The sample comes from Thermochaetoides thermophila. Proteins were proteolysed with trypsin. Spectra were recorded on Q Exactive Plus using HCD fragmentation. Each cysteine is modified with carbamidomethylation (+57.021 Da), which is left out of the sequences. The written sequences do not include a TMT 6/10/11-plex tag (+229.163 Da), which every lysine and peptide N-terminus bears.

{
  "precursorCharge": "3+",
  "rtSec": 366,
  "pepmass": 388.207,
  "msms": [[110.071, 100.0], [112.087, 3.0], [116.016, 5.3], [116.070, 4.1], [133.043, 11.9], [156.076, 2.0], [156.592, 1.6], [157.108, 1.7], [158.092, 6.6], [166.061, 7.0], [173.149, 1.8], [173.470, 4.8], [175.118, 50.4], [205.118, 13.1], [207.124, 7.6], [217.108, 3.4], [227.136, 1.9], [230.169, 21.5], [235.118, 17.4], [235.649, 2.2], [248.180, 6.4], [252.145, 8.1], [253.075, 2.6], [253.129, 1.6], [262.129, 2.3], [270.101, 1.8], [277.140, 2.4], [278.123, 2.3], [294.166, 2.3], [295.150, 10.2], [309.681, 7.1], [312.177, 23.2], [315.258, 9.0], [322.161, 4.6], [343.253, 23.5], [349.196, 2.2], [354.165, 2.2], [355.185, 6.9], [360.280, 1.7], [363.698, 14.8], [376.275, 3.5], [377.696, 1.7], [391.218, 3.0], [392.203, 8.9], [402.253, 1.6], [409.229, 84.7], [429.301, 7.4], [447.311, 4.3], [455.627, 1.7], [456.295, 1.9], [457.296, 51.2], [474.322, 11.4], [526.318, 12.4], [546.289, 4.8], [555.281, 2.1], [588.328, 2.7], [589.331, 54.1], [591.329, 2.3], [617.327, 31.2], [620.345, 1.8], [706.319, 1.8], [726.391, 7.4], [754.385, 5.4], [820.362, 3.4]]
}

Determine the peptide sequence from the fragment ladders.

The precursor m/z of 388.207 at charge 3+ translates to a neutral mass of 1161.599 Da.

y series from the C-terminal end, starting value H2O + H+ (19.018):
y1 175.118: +156.100 = R
y2 312.177: +137.059 = H
y3 409.229: +97.052 = P
y4 546.289: +137.060 = H
y5 706.319: +160.030 = C(+57.02)
y6 820.362: +114.043 = N
Step from the last y ion to MH+: 342.24 = L/I with the terminal +229.16

The b ladder begins at 1.007 (a proton) and is read from the N-terminus:
b1 343.253: +342.246 = L/I with the terminal +229.16
b2 457.296: +114.043 = N
b3 617.327: +160.031 = C(+57.02)
b4 754.385: +137.058 = H
MH+ - H2O - last b ion: 390.21 = an unassigned stretch

LNCHPHR, calculated mass 1161.603 Da, is the peptide that was matched. The mass differences alone cannot distinguish L from I.

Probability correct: 99%
Fragment matches:
H immonium 110.07
R-NH3 immonium 112.09
C(cam) immonium 133.04
y2²⁺ 156.59
y1-H2O 157.11
y1-NH3 158.09
y1 175.12
y3²⁺ 205.12
internal HP-CO 207.12
intact tag 230.17
internal HP 235.12
y2-H2O 294.17
y2-NH3 295.15
y2 312.18
a1 315.26
b1 343.25
b4²⁺ 377.70
y3-H2O 391.22
y3-NH3 392.20
y3 409.23
a2 429.30
b2 457.30
y4 546.29
a3 589.33
b3 617.33
y5 706.32
a4 726.39
b4 754.39
y6 820.36